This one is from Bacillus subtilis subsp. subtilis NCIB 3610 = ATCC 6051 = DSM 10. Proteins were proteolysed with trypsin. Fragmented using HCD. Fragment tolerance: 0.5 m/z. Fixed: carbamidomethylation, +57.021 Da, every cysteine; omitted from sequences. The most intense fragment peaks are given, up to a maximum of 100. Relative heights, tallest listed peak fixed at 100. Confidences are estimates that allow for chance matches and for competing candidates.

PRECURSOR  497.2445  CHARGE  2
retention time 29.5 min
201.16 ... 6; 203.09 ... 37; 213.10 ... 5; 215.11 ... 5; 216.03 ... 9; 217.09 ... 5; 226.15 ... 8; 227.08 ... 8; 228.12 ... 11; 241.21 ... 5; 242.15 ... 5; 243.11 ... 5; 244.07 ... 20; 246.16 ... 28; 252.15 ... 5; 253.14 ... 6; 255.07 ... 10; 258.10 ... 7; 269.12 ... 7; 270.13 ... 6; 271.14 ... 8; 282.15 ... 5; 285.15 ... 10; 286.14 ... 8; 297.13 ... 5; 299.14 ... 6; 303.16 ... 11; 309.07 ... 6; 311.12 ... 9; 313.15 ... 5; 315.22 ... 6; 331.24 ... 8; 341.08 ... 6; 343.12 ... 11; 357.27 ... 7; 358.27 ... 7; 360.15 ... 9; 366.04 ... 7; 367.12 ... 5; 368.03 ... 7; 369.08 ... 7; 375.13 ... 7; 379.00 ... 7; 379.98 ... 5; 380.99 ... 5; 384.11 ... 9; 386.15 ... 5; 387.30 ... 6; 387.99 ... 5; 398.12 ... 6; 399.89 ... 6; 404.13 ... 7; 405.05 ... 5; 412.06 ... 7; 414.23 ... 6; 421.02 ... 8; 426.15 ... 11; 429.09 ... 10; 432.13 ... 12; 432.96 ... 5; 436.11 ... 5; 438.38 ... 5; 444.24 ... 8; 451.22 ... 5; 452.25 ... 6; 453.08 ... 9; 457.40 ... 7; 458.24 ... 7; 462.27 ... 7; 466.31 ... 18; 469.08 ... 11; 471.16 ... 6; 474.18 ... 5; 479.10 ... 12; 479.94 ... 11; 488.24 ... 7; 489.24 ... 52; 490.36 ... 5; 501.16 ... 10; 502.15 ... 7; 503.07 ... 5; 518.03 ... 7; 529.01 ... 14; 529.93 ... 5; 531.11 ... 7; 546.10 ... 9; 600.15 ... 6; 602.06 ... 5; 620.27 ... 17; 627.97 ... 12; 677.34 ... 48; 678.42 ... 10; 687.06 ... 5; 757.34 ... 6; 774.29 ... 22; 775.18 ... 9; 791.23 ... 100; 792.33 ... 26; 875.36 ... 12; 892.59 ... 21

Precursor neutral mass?
992.474 Da, obtained as 2 × (m/z − 1.00728).

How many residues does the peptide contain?
Residue count: 9.

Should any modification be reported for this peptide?
No, nothing to report.

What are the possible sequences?
TTNGMGWVK (99%)

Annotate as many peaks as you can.
203.09: b2, 228.12: y2-H2O, 246.16: y2, 299.14: b3-H2O, 414.23: y3-H2O, 432.13: y3, 489.24: y4, 490.36: y4 iso1, 620.27: y5, 677.34: y6, 678.42: y6 iso1, 774.29: y7-NH3, 775.18: y7-NH3 iso1, 791.23: y7, 792.33: y7 iso1, 875.36: y8-NH3

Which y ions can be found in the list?
y2, y3, y4, y5, y6 and y7.

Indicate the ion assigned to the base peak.
The ion at m/z 791.23 is y7, corresponding to the last 7 residues (NGMGWVK), charge 1+.